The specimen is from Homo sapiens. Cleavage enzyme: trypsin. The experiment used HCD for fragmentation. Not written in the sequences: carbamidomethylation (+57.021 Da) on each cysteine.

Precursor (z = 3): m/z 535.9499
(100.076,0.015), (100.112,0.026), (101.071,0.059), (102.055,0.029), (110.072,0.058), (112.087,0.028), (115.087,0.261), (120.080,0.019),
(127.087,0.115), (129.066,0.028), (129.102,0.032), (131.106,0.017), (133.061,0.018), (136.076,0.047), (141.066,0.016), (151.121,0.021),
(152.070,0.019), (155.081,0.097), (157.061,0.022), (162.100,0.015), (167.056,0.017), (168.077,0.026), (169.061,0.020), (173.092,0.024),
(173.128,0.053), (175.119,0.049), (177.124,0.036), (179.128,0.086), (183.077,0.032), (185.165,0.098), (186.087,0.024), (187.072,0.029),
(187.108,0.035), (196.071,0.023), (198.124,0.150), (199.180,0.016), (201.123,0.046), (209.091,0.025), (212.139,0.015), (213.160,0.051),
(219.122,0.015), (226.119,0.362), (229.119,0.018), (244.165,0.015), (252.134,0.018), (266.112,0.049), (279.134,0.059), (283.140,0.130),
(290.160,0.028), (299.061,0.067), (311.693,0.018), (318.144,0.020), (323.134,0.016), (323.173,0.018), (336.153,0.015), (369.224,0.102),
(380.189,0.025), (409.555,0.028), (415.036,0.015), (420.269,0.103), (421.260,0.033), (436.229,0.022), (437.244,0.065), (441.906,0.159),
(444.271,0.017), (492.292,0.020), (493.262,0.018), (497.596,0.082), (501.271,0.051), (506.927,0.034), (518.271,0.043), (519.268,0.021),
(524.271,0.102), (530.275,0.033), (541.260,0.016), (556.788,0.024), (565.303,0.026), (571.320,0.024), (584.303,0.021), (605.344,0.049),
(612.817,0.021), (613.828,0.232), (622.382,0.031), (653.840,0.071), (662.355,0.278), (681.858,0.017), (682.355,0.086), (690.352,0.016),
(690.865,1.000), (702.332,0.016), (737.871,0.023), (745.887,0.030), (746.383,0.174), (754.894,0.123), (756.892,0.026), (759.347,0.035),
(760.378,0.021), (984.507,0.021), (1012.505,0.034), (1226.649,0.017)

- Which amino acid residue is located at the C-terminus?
  Residue: arginine (R).

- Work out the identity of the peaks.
  y13 2+ = 690.865, b2 = 226.119, y12 2+ = 662.355, y11 2+ = 613.828, y14-NH3 2+ = 746.383, y12 3+ = 441.906, a2 = 198.124, b3 = 283.140, y14 2+ = 754.894, GP-CO internal = 127.087, y3 = 369.224, GP internal = 155.081, y13-NH3 2+ = 682.355, y12-NH3 2+ = 653.840, y8 2+ = 437.244, imm. Q = 101.071, imm. H = 110.072, y9 2+ = 501.271, b3-NH3 = 266.112, y1 = 175.119, parent-NH3 3+ = 530.275, y5 = 622.382, imm. R-NH3 = 112.087, y10 2+ = 565.303, b2-NH3 = 209.091, b4 = 380.189, y10-NH3 2+ = 556.788, QG internal = 186.087, y9-NH3 = 984.507, GPP internal = 252.134, PPQ internal = 323.173, y5 2+ = 311.693, y11 = 1226.649, b11 2+ = 541.260

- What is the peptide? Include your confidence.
  PQGPPQQGGHPRPPR
Confidence: high, 99%